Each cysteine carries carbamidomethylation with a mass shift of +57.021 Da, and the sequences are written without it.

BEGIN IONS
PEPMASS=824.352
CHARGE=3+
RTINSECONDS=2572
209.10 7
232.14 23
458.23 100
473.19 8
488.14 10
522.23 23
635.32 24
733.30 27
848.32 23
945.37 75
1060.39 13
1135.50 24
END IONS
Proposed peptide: PSEHALVDNDGLYDPDCDPEGR
Certainty: good
Modified residues: only the fixed ones
Chemical formula: C102H151N29O41S
Calculated monoisotopic mass: 2470.0343 Da
Bond coverage: 9 of 21
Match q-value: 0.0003
Protein: Tumor-associated calcium signal transducer 2 (TACSTD2, P09758)
Location: 92-113
Taxon: Homo sapiens
Observed mass: 2470.034 Da
Stretches of unproven order: P1-A5, V7-G11, L12-Y13, C17-D18, P19-E20, G21-R22
Matched peaks: 232.14 [y2]; 458.23 [y4]; 733.30 [y6]; 848.32 [y7]; 945.37 [y8]; 473.19 [y8++]; 1060.39 [y9]; 522.23 [b5]; 635.32 [b6]; 1135.50 [b11]; 209.10 [internal HA]; 488.14 [internal DPDC]

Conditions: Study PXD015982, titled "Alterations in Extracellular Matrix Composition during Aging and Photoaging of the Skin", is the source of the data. The origin of the sample is Homo sapiens. Cryo-milled skin was extracted step-wise into a cellular fraction (NaCl/CHAPS), a soluble ECM fraction (chaotrope) and an insoluble ECM fraction (CNBr digest). Each fraction was digested by FASP with trypsin and analysed by nanoLC C18 120-min gradient on an LTQ Orbitrap Velos with top-20 CID. Sample conditions: material: skin, hip. Peptides were generated by digestion with trypsin. Acquired on LTQ Orbitrap Velos.